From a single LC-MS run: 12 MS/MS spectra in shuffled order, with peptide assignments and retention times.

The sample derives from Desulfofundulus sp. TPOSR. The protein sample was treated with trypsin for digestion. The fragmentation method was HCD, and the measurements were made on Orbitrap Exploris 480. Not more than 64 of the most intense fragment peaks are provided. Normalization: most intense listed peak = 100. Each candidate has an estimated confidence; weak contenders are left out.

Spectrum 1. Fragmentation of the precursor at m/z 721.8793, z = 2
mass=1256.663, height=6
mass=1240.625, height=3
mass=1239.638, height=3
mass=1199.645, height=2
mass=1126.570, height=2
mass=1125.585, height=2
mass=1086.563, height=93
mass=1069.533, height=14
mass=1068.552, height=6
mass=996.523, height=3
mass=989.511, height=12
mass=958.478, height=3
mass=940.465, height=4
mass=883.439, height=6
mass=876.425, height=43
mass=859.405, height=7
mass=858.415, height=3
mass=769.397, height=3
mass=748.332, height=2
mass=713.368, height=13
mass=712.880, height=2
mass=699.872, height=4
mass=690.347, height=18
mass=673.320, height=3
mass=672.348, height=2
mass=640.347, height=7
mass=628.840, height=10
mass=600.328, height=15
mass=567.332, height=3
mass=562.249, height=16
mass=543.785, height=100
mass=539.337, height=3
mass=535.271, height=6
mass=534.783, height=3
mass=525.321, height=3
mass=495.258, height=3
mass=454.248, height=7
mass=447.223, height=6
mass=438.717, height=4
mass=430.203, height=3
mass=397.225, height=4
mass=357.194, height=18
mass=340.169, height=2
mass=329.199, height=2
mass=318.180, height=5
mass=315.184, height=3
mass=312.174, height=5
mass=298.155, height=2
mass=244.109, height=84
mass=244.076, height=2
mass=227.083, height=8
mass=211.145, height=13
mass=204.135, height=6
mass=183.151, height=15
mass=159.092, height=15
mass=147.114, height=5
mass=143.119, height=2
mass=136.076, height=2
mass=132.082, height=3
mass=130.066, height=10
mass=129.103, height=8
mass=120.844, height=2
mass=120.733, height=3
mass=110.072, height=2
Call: WGLPIWKDENGK, probability 99%
Explained peaks: 147.114 y(1); 204.135 y(2); 318.180 y(3); 447.223 y(4); 562.249 y(5); 690.347 y(6); 876.425 y(7); 438.717 y(7)^2; 989.511 y(8); 495.258 y(8)^2; 1086.563 y(9); 543.785 y(9)^2; 1199.645 y(10); 600.328 y(10)^2; 1256.663 y(11); 628.840 y(11)^2; 244.109 b(2); 357.194 b(3); 454.248 b(4); 567.332 b(5); 1125.585 b(9); 129.103 y(1)-18; 673.320 y(6)-17; 858.415 y(7)-18; 859.405 y(7)-17; 430.203 y(7)-17^2; 1068.552 y(9)-18; 1069.533 y(9)-17; 534.783 y(9)-18^2; 535.271 y(9)-17^2; 329.199 a(3); 539.337 a(5); 712.880 precursor-18^2; 713.368 precursor-17^2; 183.151 int. LP-28; 211.145 int. LP; 315.184 int. WK; 397.225 int. PIW; 525.321 int. PIWK; 640.347 int. PIWKD; 769.397 int. PIWKDE; 159.092 W immonium
RT (min): 32.4

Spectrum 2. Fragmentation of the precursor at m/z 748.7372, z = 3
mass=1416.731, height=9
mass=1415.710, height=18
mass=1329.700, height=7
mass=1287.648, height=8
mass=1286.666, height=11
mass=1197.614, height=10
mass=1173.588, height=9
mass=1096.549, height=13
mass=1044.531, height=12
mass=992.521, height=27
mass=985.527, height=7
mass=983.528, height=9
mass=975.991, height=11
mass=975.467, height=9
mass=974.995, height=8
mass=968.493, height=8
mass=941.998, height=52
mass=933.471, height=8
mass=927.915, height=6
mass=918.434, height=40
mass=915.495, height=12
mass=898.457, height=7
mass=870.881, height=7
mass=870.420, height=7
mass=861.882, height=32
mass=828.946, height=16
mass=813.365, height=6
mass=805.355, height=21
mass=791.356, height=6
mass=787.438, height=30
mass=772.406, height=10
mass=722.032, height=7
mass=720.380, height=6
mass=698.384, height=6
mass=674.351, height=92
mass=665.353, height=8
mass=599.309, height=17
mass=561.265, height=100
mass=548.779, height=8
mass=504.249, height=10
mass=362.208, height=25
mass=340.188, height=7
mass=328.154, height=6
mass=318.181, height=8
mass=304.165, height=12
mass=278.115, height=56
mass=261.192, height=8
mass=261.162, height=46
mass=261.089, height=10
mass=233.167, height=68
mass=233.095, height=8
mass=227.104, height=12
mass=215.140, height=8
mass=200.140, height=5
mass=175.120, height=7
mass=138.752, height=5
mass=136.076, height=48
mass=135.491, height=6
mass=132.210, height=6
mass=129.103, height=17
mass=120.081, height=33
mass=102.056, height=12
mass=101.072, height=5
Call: FITPELKELEEQILGAEER, probability 99%
Explained peaks: 175.120 y(1); 304.165 y(2); 504.249 y(4); 561.265 y(5); 674.351 y(6); 787.438 y(7); 915.495 y(8); 1044.531 y(9); 1173.588 y(10); 1286.666 y(11); 1415.710 y(12); 772.406 y(13)^2; 828.946 y(14)^2; 941.998 y(16)^2; 992.521 y(17)^2; 261.162 b(2); 362.208 b(3); 1329.700 b(11); 665.353 b(11)^2; 720.380 b(12)-18^2; 233.167 a(2); 215.140 int. IT; 227.104 int. PE; 328.154 int. TPE; 340.188 int. PEL; 101.072 Q immonium; 102.056 E immonium; 120.081 F immonium
RT (min): 45.6

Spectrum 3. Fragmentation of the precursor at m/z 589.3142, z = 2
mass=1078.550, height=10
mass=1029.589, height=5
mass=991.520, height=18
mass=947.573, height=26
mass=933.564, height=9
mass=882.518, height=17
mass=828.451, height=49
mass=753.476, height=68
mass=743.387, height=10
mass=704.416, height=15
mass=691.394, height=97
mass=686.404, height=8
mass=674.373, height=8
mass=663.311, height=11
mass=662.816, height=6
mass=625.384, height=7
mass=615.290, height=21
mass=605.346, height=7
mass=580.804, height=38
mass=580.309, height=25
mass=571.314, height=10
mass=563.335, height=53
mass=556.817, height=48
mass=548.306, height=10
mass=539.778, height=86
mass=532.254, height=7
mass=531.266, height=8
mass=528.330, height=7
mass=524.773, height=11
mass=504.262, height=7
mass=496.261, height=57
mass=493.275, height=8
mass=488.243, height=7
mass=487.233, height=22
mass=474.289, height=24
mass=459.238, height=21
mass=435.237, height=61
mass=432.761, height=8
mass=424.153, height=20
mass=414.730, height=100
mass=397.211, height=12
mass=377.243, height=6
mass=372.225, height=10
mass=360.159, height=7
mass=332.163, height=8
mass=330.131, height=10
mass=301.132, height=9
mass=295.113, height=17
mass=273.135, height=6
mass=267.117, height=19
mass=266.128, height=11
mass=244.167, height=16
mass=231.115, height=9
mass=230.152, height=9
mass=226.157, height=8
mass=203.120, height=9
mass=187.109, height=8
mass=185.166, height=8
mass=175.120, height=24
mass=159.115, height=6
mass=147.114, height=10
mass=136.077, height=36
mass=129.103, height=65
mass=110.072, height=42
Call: VSYHQKPYR, probability 99%
Explained peaks: 175.120 y(1); 435.237 y(3); 563.335 y(4); 691.394 y(5); 828.451 y(6); 414.730 y(6)^2; 991.520 y(7); 496.261 y(7)^2; 1078.550 y(8); 539.778 y(8)^2; 187.109 b(2); 487.233 b(4); 615.290 b(5); 743.387 b(6); 531.266 y(8)-17^2; 332.163 b(3)-18; 159.115 a(2); 459.238 a(4); 580.309 precursor-18^2; 580.804 precursor-17^2; 226.157 int. KP; 266.128 int. HQ; 273.135 int. YH-28; 301.132 int. YH; 110.072 H immonium; 136.077 Y immonium
RT (min): 7.5

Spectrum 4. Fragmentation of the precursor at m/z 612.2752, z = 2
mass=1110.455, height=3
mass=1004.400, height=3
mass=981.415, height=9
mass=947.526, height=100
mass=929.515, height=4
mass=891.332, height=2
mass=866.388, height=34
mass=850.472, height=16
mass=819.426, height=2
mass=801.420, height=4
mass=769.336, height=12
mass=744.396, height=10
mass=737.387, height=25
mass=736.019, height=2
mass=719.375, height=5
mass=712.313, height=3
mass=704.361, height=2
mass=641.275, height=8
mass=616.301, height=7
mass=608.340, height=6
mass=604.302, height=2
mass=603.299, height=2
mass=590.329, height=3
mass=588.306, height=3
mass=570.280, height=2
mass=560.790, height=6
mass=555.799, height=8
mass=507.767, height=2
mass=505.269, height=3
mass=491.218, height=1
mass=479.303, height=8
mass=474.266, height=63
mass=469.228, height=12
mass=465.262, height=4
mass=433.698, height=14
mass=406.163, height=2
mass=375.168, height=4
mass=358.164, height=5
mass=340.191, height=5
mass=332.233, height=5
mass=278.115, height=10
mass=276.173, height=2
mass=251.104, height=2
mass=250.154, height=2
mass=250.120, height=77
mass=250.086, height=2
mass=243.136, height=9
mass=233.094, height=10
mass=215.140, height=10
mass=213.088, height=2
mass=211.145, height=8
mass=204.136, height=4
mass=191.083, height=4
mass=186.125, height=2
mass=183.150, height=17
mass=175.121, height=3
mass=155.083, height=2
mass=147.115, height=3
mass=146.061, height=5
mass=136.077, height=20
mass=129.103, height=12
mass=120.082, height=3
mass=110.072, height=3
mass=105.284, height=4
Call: IEDPGAGDYMR, probability 99%
Explained peaks: 175.121 y(1); 469.228 y(3); 641.275 y(5); 712.313 y(6); 769.336 y(7); 866.388 y(8); 433.698 y(8)^2; 981.415 y(9); 1110.455 y(10); 243.136 b(2); 358.164 b(3); 215.140 a(2); 136.077 Y immonium
RT (min): 19.4

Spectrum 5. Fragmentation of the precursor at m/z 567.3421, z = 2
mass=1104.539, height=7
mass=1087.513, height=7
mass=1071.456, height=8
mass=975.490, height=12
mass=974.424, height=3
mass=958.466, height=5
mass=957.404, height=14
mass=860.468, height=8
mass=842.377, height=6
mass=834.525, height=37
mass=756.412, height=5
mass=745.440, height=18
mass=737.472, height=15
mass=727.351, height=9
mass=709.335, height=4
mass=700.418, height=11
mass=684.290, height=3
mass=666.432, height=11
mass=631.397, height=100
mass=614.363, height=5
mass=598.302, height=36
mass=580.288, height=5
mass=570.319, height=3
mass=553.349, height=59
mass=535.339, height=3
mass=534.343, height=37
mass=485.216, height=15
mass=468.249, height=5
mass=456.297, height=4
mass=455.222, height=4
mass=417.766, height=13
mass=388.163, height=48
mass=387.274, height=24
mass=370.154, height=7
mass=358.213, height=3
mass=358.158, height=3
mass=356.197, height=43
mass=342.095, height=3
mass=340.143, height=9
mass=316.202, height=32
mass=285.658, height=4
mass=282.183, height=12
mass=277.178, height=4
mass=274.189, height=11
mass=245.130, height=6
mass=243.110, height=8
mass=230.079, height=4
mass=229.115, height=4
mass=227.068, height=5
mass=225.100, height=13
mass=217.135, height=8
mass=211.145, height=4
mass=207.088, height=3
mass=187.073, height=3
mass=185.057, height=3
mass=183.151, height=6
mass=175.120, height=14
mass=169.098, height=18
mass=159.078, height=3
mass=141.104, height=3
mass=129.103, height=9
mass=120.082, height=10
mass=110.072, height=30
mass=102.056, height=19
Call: ADLPALPPAIR, probability 99%
Explained peaks: 175.120 y(1); 456.297 y(4); 553.349 y(5); 277.178 y(5)^2; 666.432 y(6); 737.472 y(7); 834.525 y(8); 417.766 y(8)^2; 187.073 b(2); 468.249 b(5); 159.078 a(2)
RT (min): 29.6

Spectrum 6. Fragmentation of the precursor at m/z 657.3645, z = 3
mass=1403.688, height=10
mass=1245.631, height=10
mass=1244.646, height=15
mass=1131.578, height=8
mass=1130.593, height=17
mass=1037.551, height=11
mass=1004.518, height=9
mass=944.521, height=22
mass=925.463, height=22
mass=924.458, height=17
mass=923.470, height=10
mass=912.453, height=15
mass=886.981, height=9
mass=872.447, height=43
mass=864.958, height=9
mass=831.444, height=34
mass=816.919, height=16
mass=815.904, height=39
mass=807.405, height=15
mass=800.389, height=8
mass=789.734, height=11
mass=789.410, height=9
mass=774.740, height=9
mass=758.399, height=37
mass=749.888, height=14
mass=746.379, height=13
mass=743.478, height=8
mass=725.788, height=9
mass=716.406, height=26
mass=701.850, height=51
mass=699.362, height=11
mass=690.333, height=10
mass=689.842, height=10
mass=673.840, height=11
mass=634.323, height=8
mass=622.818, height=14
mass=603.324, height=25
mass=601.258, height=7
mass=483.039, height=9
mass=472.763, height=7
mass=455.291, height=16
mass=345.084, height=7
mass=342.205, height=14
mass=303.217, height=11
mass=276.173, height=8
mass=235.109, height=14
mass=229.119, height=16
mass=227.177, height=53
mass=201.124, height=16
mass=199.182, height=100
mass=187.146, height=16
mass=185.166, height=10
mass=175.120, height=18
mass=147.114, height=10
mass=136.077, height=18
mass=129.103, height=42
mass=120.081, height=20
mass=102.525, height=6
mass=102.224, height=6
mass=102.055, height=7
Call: LIIDIGTNGEIDLGNEKR, probability 90%
Explained peaks: 175.120 y(1); 303.217 y(2); 603.324 y(5); 716.406 y(6); 831.444 y(7); 944.521 y(8); 472.763 y(8)^2; 1130.593 y(10); 1244.646 y(11); 622.818 y(11)^2; 701.850 y(13)^2; 758.399 y(14)^2; 815.904 y(15)^2; 872.447 y(16)^2; 227.177 b(2); 455.291 b(4); 749.888 y(14)-17^2; 807.405 y(15)-17^2; 199.182 a(2); 201.124 int. ID-28; 229.119 int. ID; 342.205 int. IID; 102.055 E immonium
RT (min): 32.9

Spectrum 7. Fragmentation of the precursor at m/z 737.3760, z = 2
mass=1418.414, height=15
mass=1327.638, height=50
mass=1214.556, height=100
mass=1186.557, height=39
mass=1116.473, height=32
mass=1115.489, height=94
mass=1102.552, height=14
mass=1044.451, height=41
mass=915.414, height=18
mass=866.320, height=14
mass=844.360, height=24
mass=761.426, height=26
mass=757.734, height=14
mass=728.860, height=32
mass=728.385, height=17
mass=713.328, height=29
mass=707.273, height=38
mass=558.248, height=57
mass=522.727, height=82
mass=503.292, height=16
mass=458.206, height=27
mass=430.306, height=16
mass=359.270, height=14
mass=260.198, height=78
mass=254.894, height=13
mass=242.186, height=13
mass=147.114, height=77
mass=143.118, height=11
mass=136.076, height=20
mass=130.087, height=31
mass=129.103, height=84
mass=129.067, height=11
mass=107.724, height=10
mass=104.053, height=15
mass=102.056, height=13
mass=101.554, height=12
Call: NTRPEDMAEAVLK, probability 99%
Explained peaks: 147.114 y(1); 260.198 y(2); 359.270 y(3); 430.306 y(4); 761.426 y(7); 1102.552 y(10); 713.328 b(6); 844.360 b(7); 915.414 b(8); 458.206 b(8)^2; 1044.451 b(9); 522.727 b(9)^2; 1115.489 b(10); 558.248 b(10)^2; 1214.556 b(11); 1327.638 b(12); 129.103 y(1)-18; 130.087 y(1)-17; 242.186 y(2)-18; 1186.557 a(11); 728.860 precursor-17^2; 102.056 E immonium; 104.053 M immonium
RT (min): 25.3

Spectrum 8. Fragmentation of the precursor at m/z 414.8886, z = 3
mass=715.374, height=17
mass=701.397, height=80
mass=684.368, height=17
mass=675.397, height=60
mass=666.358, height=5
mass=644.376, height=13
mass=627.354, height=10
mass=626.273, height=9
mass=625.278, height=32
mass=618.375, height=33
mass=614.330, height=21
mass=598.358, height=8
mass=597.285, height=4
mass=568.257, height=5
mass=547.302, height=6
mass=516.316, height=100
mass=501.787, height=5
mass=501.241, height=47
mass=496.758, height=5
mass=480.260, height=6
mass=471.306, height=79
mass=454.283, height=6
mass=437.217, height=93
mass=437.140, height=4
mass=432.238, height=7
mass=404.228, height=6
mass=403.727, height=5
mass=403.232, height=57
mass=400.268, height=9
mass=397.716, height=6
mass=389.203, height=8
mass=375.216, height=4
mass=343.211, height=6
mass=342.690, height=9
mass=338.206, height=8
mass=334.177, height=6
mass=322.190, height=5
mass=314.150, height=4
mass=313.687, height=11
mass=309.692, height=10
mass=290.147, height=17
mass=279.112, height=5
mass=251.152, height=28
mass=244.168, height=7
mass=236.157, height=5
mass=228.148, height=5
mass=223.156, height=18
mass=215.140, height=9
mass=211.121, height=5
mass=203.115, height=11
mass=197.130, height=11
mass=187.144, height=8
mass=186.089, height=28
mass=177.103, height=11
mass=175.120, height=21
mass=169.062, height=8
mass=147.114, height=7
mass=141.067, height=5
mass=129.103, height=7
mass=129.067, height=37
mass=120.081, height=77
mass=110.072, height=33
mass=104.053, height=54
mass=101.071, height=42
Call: HLADMGFARPK, probability 99%
Explained peaks: 147.114 y(1); 244.168 y(2); 400.268 y(3); 471.306 y(4); 236.157 y(4)^2; 618.375 y(5); 309.692 y(5)^2; 675.397 y(6); 338.206 y(6)^2; 403.727 y(7)^2; 496.758 y(9)^2; 251.152 b(2); 322.190 b(3); 437.217 b(4); 568.257 b(5); 625.278 b(6); 129.103 y(1)-18; 454.283 y(4)-17; 223.156 a(2); 597.285 a(6); 228.148 int. AR; 375.216 int. FAR; 432.238 int. GFAR; 104.053 M immonium; 110.072 H immonium; 120.081 F immonium
Likely interfering peptide: GAGQLLDR (2+), giving 129.067 b(2); 175.120 y(1); 186.089 b(3); 290.147 y(2); 314.150 b(4); 403.232 y(3); 516.316 y(4); 644.376 y(5); 701.397 y(6)
RT (min): 15.5

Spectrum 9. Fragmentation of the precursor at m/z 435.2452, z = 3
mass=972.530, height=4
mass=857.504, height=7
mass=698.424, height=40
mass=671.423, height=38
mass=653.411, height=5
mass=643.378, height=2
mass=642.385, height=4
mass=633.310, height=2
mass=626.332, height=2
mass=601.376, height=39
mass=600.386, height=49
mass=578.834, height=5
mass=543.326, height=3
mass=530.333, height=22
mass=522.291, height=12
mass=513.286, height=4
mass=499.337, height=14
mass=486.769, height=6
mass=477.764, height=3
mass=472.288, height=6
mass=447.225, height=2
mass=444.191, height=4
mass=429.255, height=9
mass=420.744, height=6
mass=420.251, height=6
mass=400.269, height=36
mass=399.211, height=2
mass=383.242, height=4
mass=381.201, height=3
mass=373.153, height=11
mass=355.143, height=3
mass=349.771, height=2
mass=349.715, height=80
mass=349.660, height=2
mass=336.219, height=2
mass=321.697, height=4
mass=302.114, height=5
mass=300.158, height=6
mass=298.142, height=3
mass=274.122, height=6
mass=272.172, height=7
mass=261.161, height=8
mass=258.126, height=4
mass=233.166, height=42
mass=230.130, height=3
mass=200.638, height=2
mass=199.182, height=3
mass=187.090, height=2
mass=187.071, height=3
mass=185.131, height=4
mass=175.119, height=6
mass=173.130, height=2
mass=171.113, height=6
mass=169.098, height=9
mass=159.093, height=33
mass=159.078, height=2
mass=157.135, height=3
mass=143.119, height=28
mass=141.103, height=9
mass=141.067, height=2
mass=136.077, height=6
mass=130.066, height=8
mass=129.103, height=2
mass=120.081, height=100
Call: FLADWATVPRK, probability 99%
Explained peaks: 400.269 y(3); 200.638 y(3)^2; 499.337 y(4); 600.386 y(5); 671.423 y(6); 336.219 y(6)^2; 857.504 y(7); 429.255 y(7)^2; 972.530 y(8); 486.769 y(8)^2; 522.291 y(9)^2; 578.834 y(10)^2; 261.161 b(2); 447.225 b(4); 633.310 b(5); 129.103 y(1)-18; 383.242 y(3)-17; 653.411 y(6)-18; 420.251 y(7)-18^2; 420.744 y(7)-17^2; 477.764 y(8)-18^2; 513.286 y(9)-18^2; 233.166 a(2); 157.135 int. LA-28; 159.078 int. AD-28; 185.131 int. LA; 187.071 int. AD; 230.130 int. WA-28; 258.126 int. WA; 274.122 int. DW-28; 300.158 int. LAD; 302.114 int. DW; 373.153 int. ADW; 444.191 int. ADWA; 120.081 F immonium; 159.093 W immonium
RT (min): 26.6

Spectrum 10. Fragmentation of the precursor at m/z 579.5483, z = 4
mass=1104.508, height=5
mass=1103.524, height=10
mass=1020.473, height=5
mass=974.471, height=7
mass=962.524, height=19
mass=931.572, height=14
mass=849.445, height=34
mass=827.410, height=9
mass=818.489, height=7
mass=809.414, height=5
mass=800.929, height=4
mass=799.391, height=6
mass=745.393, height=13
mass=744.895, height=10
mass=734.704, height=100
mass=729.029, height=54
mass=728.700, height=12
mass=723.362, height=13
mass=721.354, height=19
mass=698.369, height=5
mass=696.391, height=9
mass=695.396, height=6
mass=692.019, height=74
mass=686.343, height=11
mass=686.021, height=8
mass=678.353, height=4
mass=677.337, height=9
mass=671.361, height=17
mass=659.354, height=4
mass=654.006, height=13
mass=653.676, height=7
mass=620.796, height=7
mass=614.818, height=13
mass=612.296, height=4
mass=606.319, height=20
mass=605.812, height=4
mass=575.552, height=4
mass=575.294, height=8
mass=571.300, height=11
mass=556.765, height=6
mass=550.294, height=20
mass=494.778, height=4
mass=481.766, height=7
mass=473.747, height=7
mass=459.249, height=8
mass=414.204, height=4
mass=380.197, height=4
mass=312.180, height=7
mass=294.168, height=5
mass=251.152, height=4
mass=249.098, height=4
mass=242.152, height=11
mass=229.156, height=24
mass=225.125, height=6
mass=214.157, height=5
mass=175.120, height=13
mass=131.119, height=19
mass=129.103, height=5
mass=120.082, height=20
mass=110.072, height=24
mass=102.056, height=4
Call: LQDRGQEFLEHLKDFFHR, probability 90%
Explained peaks: 175.120 y(1); 312.180 y(2); 459.249 y(3); 606.319 y(4); 721.354 y(5); 849.445 y(6); 962.524 y(7); 481.766 y(7)^2; 550.294 y(8)^2; 614.818 y(9)^2; 671.361 y(10)^2; 744.895 y(11)^2; 809.414 y(12)^2; 653.676 y(15)^3; 692.019 y(16)^3; 734.704 y(17)^3; 242.152 b(2); 698.369 b(6); 827.410 b(7); 414.204 b(7)^2; 974.471 b(8); 677.337 b(11)^2; 294.168 y(2)-18; 605.812 y(9)-18^2; 225.125 b(2)-17; 214.157 a(2); 575.294 precursor-17^4; 251.152 int. HL; 380.197 int. LEH; 102.056 E immonium; 110.072 H immonium; 120.082 F immonium; 654.006 y(15)^3 13C; 745.393 y(11)^2 13C
RT (min): 37.6

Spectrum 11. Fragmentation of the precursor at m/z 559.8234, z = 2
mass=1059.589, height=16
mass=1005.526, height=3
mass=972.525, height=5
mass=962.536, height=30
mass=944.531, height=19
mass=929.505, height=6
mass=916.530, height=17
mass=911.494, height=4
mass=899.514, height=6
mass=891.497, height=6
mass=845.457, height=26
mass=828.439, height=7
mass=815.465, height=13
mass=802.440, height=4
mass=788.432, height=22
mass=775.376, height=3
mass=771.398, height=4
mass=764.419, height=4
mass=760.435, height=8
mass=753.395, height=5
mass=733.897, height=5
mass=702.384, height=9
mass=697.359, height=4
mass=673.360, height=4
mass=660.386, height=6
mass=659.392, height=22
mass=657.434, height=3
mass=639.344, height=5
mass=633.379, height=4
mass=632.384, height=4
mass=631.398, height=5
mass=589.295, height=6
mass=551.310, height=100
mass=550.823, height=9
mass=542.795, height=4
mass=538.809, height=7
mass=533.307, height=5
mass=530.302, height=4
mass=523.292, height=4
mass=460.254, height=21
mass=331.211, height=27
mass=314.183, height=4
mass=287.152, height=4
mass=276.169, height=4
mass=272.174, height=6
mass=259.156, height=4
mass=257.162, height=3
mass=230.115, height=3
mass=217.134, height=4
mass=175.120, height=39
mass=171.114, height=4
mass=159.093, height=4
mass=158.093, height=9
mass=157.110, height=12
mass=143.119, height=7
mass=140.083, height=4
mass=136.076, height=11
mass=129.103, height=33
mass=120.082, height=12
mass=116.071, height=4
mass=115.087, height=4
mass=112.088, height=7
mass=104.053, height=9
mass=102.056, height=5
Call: RFILEEGVR, probability 99%
Explained peaks: 175.120 y(1); 331.211 y(3); 460.254 y(4); 589.295 y(5); 702.384 y(6); 815.465 y(7); 962.536 y(8); 659.392 b(5); 788.432 b(6); 845.457 b(7); 944.531 b(8); 157.110 y(1)-18; 158.093 y(1)-17; 257.162 y(2)-17; 314.183 y(3)-17; 287.152 b(2)-17; 631.398 a(5); 760.435 a(6); 916.530 a(8); 551.310 precursor-17^2; 102.056 E immonium; 112.088 R-17 immonium; 120.082 F immonium
RT (min): 21.5

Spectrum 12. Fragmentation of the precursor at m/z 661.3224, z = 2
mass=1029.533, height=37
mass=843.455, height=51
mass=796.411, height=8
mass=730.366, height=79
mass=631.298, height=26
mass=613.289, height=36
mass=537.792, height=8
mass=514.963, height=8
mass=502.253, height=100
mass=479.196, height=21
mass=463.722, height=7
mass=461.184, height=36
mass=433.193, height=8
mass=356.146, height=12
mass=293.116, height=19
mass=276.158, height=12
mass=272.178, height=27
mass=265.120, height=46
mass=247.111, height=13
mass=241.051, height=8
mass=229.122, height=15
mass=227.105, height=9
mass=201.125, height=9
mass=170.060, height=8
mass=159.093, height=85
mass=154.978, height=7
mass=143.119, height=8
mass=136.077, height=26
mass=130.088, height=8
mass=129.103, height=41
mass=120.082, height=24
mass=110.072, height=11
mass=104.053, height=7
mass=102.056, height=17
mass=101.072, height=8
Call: EYWIVEPEEK, probability 99%
Explained peaks: 276.158 y(2); 502.253 y(4); 631.298 y(5); 730.366 y(6); 843.455 y(7); 1029.533 y(8); 293.116 b(2); 479.196 b(3); 129.103 y(1)-18; 130.088 y(1)-17; 613.289 y(5)-18; 461.184 b(3)-18; 102.056 a(1); 265.120 a(2); 201.125 int. VE-28; 227.105 int. EP; 229.122 int. VE; 356.146 int. EPE; 136.077 Y immonium; 159.093 W immonium
RT (min): 29.8